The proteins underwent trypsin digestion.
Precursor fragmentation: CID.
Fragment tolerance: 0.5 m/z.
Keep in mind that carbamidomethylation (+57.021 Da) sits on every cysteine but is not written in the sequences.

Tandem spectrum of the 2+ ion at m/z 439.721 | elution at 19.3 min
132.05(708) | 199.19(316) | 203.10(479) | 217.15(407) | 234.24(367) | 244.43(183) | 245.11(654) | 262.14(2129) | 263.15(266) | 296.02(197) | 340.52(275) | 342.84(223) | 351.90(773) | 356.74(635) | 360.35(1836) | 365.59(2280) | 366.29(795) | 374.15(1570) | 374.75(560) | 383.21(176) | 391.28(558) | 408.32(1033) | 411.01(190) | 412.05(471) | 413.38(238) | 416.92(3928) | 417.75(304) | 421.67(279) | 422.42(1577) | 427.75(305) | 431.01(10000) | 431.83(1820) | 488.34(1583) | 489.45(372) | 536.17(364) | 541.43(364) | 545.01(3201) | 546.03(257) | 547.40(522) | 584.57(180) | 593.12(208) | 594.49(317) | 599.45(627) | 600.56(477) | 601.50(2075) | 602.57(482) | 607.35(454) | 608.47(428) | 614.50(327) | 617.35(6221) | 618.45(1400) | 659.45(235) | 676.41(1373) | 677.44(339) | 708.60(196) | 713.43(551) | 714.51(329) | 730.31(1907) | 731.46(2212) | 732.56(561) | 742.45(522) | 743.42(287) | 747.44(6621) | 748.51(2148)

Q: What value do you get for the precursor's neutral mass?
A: 877.427 Da; that is (m/z − 1.00728) times 2.

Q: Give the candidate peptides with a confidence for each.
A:
#1 FNEREAL 99%

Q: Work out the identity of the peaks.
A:
- 203.10: y2
- 488.34: y4
- 617.35: y5
- 731.46: y6
- 262.14: b2
- 391.28: b3
- 547.40: b4
- 676.41: b5
- 747.44: b6
- 599.45: y5-H2O
- 713.43: y6-H2O
- 245.11: b2-NH3
- 374.15: b3-NH3
- 730.31: b6-NH3
- 234.24: a2
- 431.01: p-H2O(2+)
- 489.45: y4 isotope
- 618.45: y5 isotope
- 677.44: b5 isotope
- 714.51: y6-H2O isotope
- 732.56: y6 isotope
- 748.51: b6 isotope

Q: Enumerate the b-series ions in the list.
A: b2, b3, b4, b5 and b6.